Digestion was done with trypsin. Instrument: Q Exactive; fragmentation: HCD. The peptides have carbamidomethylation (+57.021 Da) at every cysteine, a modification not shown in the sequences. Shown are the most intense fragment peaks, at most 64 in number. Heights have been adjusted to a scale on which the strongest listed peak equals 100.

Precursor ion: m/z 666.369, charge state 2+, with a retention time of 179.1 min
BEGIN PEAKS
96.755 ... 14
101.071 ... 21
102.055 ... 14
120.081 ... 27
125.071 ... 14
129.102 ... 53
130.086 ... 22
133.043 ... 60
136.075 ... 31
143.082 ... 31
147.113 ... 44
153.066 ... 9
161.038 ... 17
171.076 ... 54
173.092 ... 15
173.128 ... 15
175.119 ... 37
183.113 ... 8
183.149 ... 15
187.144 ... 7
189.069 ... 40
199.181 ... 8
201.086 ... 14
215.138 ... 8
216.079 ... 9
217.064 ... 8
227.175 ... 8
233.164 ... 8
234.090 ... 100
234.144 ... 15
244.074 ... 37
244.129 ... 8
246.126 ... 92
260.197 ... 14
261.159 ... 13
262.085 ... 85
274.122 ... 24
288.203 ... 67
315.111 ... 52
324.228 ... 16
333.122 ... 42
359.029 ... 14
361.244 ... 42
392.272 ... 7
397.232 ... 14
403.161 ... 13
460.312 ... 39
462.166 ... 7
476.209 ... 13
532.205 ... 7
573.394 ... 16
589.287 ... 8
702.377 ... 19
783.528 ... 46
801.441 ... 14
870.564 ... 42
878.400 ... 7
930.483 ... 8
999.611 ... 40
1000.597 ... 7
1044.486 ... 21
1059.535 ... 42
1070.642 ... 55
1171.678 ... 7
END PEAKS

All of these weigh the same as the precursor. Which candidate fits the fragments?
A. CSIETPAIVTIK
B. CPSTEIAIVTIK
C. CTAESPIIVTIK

C - CTAESPIIVTIK. b and y ions matched in the spectrum: 6 for A, 6 for B and 14 for C.

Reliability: 99%
Peak identities: y1 147.113, y2 260.197, y3 361.244, y4 460.312, y5 573.394, y7 783.528, y7^2 392.272, y8 870.564, y9 999.611, y10 1070.642, y11 1171.678, b2 262.085, b3 333.122, b4 462.166, y1-H2O 129.102, y1-NH3 130.086, b2-H2O 244.074, b3-H2O 315.111, a1 133.043, a2 234.090, internal-TA 173.092, internal-TI-CO 187.144, internal-II-CO 199.181, internal-AE 201.086, internal-TI 215.138, internal-II 227.175, internal-PII 324.228, imm. E 102.055